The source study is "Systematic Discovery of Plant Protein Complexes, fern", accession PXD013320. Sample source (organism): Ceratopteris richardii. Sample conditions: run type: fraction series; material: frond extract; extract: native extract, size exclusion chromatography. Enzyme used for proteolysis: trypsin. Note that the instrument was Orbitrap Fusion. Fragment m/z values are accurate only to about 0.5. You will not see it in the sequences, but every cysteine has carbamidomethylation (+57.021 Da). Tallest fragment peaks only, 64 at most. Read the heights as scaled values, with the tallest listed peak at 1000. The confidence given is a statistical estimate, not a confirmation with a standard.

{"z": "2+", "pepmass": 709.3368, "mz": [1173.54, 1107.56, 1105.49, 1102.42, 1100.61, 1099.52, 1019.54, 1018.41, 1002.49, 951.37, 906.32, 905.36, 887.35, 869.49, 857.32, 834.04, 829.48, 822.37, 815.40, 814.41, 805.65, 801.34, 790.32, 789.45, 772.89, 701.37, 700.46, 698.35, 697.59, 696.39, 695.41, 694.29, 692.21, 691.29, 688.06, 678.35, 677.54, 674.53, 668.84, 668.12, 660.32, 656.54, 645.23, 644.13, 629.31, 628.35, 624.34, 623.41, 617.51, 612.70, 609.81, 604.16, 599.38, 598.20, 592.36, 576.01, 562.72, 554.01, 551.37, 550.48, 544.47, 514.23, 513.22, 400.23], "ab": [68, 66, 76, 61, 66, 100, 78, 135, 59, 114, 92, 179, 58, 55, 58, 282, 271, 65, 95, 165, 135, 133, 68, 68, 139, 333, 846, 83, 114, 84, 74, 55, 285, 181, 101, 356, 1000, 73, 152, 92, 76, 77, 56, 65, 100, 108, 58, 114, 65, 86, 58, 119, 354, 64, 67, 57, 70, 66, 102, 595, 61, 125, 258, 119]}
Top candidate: ATM(ox)FHWDLPQR
Assignment confidence: firm, 99%
Mods: oxidation on M3
Precursor mass error: -1.3 ppm
Bond coverage: 6 of 10
Protein: Beta-glucosidase (KP509_11G082200, A0A8T2TRM4)
Residues: 144-154
Precursor neutral mass: 1416.659 Da
Fragment annotation:
* 700.46 = prec-H2O++
* 513.22 = y4+
* 905.36 = b7+
* 814.41 = y6+
* 1018.41 = b8+
* 400.23 = y3+
* 604.16 = b5+
* 623.41 = y9++
* 951.37 = y7+
* 628.35 = y5+
* 815.40 = y6+ iso1
* 906.32 = b7+ iso1
* 1019.54 = b8+ iso1
* 790.32 = b6+
* 887.35 = b7-H2O+